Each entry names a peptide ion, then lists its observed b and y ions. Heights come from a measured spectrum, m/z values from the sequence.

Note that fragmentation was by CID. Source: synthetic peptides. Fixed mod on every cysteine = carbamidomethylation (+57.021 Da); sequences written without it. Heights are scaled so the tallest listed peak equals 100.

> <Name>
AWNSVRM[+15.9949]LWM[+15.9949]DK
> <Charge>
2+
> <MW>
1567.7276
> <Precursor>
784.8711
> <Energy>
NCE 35
m/e	Abund	Ion
409.175	50	y3
595.254	100	y4
654.305	50	b10^2
656.313	50	y10^2
714.368	50	b6
974.488	100	b8
1160.567	100	b9
1422.629	50	b11

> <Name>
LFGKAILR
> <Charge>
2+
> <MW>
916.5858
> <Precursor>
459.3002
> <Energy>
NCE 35
m/e	Abund	Ion
175.119	22	y1
261.160	15	b2
288.203	12	y2
300.713	3	y5^2
315.702	6	b6^2
318.181	5	b3
329.224	38	y6^2
372.244	2	b7^2
401.287	24	y3
402.758	86	y7^2
446.276	6	b4
472.324	52	y4
517.313	6	b5
600.419	10	y5
630.397	5	b6
657.441	100	y6
743.481	11	b7
804.509	5	y7

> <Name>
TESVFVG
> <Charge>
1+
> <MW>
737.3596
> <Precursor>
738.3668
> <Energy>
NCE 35
m/e	Abund	Ion
231.098	2	b2
318.130	2	b3
322.176	3	y3
417.198	10	b4
421.245	2	y4
508.277	6	y5
564.266	34	b5
663.335	100	b6

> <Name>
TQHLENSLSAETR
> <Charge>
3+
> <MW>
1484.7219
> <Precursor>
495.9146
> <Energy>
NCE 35
m/e	Abund	Ion
230.114	2	b2
276.167	4	y2
282.143	7	y5^2
338.685	5	y6^2
362.175	2	b6^2
367.172	2	b3
382.201	2	y7^2
405.209	20	y3
439.222	14	y8^2
462.233	44	b8^2
476.246	24	y4
480.257	3	b4
505.749	3	b9^2
541.267	4	b10^2
563.278	100	y5
605.789	2	b11^2
609.299	4	b5
628.815	2	y11^2
656.312	2	b12^2
676.362	6	y6
723.342	3	b6
763.394	2	y7
810.374	9	b7
923.458	5	b8

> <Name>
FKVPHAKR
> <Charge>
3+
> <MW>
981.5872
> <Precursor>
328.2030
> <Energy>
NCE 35
m/e	Abund	Ion
175.119	9	y1
187.629	3	y3^2
236.650	2	b4^2
256.159	47	y4^2
276.171	12	b2
303.214	7	y2
304.685	36	y5^2
305.179	26	b5^2
340.698	1	b6^2
354.219	100	y6^2
374.251	21	y3
375.239	8	b3
404.745	6	b7^2
418.267	29	y7^2
511.310	6	y4
608.363	10	y5
609.351	3	b5